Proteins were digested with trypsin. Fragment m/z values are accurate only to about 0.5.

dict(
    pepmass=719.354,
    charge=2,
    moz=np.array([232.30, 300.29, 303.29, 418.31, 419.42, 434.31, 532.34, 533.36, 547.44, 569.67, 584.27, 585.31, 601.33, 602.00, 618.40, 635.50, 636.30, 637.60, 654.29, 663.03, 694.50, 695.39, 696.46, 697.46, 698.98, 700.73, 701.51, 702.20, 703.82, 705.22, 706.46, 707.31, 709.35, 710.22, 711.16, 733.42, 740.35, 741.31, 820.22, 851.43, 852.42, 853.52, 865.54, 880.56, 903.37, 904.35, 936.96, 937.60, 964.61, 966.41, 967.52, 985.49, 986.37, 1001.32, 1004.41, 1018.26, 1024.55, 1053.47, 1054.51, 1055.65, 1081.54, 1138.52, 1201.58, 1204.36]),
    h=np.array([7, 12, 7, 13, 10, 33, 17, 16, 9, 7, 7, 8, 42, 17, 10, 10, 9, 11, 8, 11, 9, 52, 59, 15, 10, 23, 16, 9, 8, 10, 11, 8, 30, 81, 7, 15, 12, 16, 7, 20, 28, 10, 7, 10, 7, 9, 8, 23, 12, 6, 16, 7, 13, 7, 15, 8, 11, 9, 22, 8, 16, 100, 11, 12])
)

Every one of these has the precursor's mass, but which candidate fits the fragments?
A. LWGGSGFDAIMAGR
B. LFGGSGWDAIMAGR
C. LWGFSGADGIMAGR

A (LWGGSGFDAIMAGR).

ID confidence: near certain, 99%
Marked peaks: 232.30 is y2, 300.29 is b2, 303.29 is y3, 434.31 is y4, 547.44 is y5, 569.67 is y12++, 601.33 is y6-NH3, 618.40 is y6, 663.03 is y13++, 705.22 is b7, 710.22 is p-H2O++, 733.42 is y7, 820.22 is b8, 880.56 is y8, 937.60 is y9, 1004.41 is b10, 1024.55 is y10, 1081.54 is y11, 1138.52 is y12